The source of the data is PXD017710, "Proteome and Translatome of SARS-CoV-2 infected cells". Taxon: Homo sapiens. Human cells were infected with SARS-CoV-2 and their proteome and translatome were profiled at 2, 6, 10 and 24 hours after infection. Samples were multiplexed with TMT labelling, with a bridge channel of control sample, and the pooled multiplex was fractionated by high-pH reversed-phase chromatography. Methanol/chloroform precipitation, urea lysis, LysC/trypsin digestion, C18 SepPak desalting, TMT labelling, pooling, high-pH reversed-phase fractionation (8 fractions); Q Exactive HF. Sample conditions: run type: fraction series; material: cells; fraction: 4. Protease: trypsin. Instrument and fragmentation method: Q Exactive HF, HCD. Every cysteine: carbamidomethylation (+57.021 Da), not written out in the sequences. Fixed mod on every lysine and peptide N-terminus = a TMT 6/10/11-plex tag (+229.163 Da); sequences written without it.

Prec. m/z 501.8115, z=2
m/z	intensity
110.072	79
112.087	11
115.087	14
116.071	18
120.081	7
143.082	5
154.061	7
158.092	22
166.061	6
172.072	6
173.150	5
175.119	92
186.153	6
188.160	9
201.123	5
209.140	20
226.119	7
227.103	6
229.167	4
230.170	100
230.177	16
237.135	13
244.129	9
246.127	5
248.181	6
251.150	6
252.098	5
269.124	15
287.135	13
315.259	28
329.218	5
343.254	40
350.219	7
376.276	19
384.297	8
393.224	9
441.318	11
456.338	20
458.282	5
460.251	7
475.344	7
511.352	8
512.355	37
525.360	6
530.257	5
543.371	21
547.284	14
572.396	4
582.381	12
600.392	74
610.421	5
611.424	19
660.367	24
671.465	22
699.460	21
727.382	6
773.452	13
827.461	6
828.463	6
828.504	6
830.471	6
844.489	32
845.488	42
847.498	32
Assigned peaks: 112.087 [immonium R-NH3] | 158.092 [y1-NH3] | 175.119 [y1] | 226.119 [int. SGV-H2O] | 230.170 [tag ion] | 244.129 [int. SGV] | 287.135 [y2-NH3] | 315.259 [a1] | 343.254 [b1] | 456.338 [b2] | 460.251 [y4] | 525.360 [b3-H2O] | 530.257 [y5-NH3] | 543.371 [b3] | 547.284 [y5] | 572.396 [a4] | 582.381 [b4-H2O] | 600.392 [b4] | 660.367 [y6] | 671.465 [a5] | 699.460 [b5] | 828.504 [b6]
Proposed peptides: {"LLSGVER": "99%"}
Mods: only the fixed ones; Theoretical neutral mass: 1001.6072 Da; Cleavages seen: 6 of 6; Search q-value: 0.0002; Protein match: NACHT, LRR and PYD domains-containing protein 2 (NLRP2, Q9NX02); Protein's organism: Homo sapiens; Observed mass: 1001.608 Da; Residues whose order the peaks leave open: none